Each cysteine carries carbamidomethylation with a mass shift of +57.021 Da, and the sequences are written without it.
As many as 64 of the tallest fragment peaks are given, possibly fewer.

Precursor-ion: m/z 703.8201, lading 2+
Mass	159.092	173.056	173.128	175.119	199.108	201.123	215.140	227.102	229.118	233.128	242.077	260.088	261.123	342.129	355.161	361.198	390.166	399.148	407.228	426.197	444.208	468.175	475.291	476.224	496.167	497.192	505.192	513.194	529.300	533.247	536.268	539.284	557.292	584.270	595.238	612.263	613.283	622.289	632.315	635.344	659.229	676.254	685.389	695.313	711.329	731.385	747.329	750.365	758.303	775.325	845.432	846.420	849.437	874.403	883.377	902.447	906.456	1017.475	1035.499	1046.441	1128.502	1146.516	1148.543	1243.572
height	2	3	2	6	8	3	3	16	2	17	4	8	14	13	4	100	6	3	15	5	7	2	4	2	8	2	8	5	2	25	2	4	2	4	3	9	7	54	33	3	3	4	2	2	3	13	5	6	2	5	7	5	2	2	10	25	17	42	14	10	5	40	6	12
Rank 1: YPEDGNVVGDWR, firm, 99%
PTMs: none
Elemental formula: C62H87N17O21
Precursor error: -0.4 ppm
Intensity explained: 76%
Bond coverage: 11 of 11
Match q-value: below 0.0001
Protein: Uncharacterized lipoprotein aq_1806 (aq_1806, O67672)
Position in protein: 89-100
Species: Aquifex aeolicus
Order not shown by the fragments: none
Fragment ions: 159.092 [imm(W)], 173.056 [internal-DG], 175.119 [y1], 199.108 [internal-PE-CO], 227.102 [internal-PE], 233.128 [a2], 261.123 [b2], 342.129 [internal-PED], 361.198 [y2], 390.166 [b3], 399.148 [internal-PEDG], 476.224 [y3], 505.192 [b4], 513.194 [internal-PEDGN], 533.247 [y4], 612.263 [internal-PEDGNV], 613.283 [y11-H2O 2+], 622.289 [y11 2+], 632.315 [y5], 659.229 [b6-NH3], 676.254 [b6], 695.313 [precursor-NH3 2+], 731.385 [y6], 747.329 [a7], 758.303 [b7-NH3], 775.325 [b7], 845.432 [y7], 902.447 [y8], 1017.475 [y9], 1046.441 [b10], 1128.502 [y10-H2O], 1146.516 [y10], 1243.572 [y11]

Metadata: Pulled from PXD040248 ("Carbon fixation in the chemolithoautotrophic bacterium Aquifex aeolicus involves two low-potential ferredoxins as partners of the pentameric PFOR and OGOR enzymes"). The sample comes from Aquifex aeolicus. Conditions of this sample: strain: VF5; material: cells; medium: SME mineral medium with thiosulfate under H2/CO2; time: late exponential phase; extract: total protein extract (5% SDS), S-Trap digestion. Cleaved with trypsin. Data were collected with HCD fragmentation on Q Exactive.